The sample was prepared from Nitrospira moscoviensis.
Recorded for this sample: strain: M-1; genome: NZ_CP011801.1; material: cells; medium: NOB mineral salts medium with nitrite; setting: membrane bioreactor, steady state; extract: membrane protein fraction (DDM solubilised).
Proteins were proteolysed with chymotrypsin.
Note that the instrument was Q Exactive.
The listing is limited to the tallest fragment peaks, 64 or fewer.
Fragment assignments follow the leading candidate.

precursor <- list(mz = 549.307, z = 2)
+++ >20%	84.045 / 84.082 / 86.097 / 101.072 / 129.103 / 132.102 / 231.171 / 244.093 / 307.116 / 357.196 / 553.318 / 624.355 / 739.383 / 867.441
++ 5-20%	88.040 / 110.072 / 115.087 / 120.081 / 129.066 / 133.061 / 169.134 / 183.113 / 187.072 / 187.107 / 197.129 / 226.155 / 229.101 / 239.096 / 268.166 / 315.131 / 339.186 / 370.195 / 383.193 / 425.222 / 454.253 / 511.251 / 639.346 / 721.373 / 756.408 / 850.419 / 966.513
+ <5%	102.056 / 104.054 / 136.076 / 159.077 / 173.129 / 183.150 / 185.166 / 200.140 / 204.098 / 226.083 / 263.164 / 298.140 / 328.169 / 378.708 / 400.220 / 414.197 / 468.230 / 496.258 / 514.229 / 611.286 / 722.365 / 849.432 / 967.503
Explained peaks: [(84.05, "Q-NH3 immonium"), (84.08, "K-NH3 immonium"), (86.10, "L/I immonium"), (88.04, "D immonium"), (101.07, "Q immonium"), (104.05, "M immonium"), (132.10, "y1"), (159.08, "AD-CO internal"), (169.13, "PV-CO internal"), (187.07, "AD internal"), (197.13, "PV internal"), (226.16, "b2"), (229.10, "PM internal"), (231.17, "y2"), (244.09, "DQ internal"), (268.17, "PVA internal"), (315.13, "ADQ internal"), (328.17, "MPV internal"), (339.19, "b3-H2O"), (357.20, "b3"), (370.20, "b7 2+"), (383.19, "PVAD internal"), (414.20, "VADQ internal"), (425.22, "b8-H2O 2+"), (454.25, "b4"), (496.26, "PMPVA internal"), (511.25, "PVADQ internal"), (553.32, "b5"), (611.29, "PMPVAD internal"), (624.36, "b6"), (721.37, "b7-H2O"), (739.38, "b7"), (849.43, "b8-H2O"), (850.42, "b8-NH3"), (867.44, "b8"), (966.51, "b9")]
Assignment: KPMPVADQVL
Assignment confidence: confident
Mods: none
Molecular formula: C49H84N12O14S
Theoretical neutral mass: 1096.5951 Da
Explained intensity: 75%
Backbone bonds with an ion: 8 of 9
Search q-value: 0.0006
Source protein: ATP synthase subunit alpha (atpA, A0A0K2G725)
Species: Nitrospira moscoviensis
Precursor neutral mass: 1096.599 Da